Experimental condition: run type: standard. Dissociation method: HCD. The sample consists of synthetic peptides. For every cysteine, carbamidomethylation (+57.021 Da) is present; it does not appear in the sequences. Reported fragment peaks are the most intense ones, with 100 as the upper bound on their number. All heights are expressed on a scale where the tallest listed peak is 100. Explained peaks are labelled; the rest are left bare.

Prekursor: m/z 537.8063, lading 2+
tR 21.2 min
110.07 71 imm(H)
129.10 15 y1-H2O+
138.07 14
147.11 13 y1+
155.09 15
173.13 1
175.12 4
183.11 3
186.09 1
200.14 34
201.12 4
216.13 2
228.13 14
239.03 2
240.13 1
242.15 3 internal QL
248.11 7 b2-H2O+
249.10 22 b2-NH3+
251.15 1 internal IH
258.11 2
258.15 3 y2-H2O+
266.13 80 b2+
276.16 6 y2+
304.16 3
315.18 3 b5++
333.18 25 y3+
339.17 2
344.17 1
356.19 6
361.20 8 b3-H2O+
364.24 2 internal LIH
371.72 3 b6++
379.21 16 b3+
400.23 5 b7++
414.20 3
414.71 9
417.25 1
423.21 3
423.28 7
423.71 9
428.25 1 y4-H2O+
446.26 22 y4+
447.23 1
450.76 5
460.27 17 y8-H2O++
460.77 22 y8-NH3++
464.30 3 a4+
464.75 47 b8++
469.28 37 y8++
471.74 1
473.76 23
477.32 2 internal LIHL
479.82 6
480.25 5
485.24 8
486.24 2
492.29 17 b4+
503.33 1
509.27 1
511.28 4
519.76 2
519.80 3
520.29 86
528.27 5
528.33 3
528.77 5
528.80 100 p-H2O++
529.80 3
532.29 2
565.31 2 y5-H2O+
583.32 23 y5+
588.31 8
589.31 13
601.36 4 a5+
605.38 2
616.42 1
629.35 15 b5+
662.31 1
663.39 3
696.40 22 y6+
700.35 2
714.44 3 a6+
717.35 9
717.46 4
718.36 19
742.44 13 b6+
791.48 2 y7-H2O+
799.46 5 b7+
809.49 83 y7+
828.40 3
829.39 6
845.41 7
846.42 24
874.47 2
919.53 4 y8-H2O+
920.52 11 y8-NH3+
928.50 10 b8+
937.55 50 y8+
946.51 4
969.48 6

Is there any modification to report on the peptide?
No, nothing to report.

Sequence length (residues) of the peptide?
The peptide has 9 residues.

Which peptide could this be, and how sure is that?
HQLIHLGEK
How sure: 99%

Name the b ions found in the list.
b2, b3, b4, b5, b6, b7 and b8.

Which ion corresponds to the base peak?
m/z: 528.80 | Ion: p-H2O++ | Description: the whole peptide after loss of water

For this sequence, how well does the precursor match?
Theory gives m/z 537.8064; the error is then -0.1 ppm.

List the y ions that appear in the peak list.
y1, y2, y3, y4, y5, y6, y7 and y8.